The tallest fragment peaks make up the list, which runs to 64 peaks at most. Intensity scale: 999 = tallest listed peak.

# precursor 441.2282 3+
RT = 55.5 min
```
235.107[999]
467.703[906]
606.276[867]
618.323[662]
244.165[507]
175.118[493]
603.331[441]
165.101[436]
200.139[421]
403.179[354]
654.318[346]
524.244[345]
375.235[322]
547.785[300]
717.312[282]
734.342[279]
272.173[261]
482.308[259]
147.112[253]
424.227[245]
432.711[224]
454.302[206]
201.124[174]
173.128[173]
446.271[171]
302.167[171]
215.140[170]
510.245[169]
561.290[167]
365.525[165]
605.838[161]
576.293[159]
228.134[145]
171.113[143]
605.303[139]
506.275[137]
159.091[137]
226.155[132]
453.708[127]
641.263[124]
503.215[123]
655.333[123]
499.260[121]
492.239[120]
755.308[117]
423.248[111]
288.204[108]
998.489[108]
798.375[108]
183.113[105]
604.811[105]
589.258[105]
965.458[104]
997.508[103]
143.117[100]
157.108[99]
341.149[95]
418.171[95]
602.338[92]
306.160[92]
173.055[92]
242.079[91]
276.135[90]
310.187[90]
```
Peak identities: 147.112 [y1+ +K], 244.165 [y2+ +P], 454.302 [y4+ +PL], 997.508 [y9+], 499.260 [y9++], 547.785 [y10++ +P], 365.525 [y10+++], 576.293 [y11++ +G], 604.811 [y12++ +G], 171.113 [b2+ +LG], 228.134 [b3+ +G], 226.155 [y2-H2O+], 143.117 [a2+], 200.139 [a3+]
Likeliest peptide: LGGPGDSFHPLPK
Confidence: 90%
Modifications: none
Chemical formula: C61H92N16O17
Calculated mass: 1320.6826 Da
Share of listed intensity explained: 19%
Bonds covered: 7 of 12
Order taken from the database: G5-H9, P10-L11

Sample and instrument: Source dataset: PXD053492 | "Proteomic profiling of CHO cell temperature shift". Taxon: Cricetulus griseus. Recorded for this sample: strain: CHO-K1 (monoclonal antibody producing); material: cells; medium: SFM-II; treatment: temperature shift to 31 °C. Digestion of the proteins employed trypsin. Fragmentation by HCD; spectra measured on Orbitrap Eclipse.